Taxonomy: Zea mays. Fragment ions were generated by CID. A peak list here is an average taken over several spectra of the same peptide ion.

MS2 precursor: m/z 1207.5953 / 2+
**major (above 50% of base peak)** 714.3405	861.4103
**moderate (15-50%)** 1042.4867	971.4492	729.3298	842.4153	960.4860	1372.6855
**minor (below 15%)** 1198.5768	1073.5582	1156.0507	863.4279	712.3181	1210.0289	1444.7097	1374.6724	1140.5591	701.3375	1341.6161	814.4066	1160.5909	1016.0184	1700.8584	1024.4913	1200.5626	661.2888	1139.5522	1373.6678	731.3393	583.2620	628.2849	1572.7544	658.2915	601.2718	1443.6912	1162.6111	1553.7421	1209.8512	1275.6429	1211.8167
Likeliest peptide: GVEVTDGAIEAPN[Deamidated]SIVFPQAENR
Confidence: 99%
Modifications: deamidation on N13
Formula: C104H164N28O38
Theoretical neutral mass: 2413.1761 Da
Intensity explained: 80%
Bonds covered: 12 of 22
Fragment matches:
m/z 583.2620: b6-H2O
m/z 601.2718: b6
m/z 658.2915: b7
m/z 701.3375: a8
m/z 714.3405: y6
m/z 729.3298: b8
m/z 842.4153: b9
m/z 861.4103: y7
m/z 960.4860: y8
m/z 971.4492: b10
m/z 1024.4913: b11-H2O
m/z 1042.4867: b11
m/z 1073.5582: y9
m/z 1139.5522: b12
m/z 1160.5909: y10
m/z 1198.5768: prec-H2O²⁺
m/z 1275.6429: y11
m/z 1341.6161: b14
m/z 1372.6855: y12
m/z 1373.6678: y12 iso1
m/z 1374.6724: y12 iso2
m/z 1443.6912: y13
m/z 1553.7421: b16
m/z 1572.7544: y14
m/z 1700.8584: b17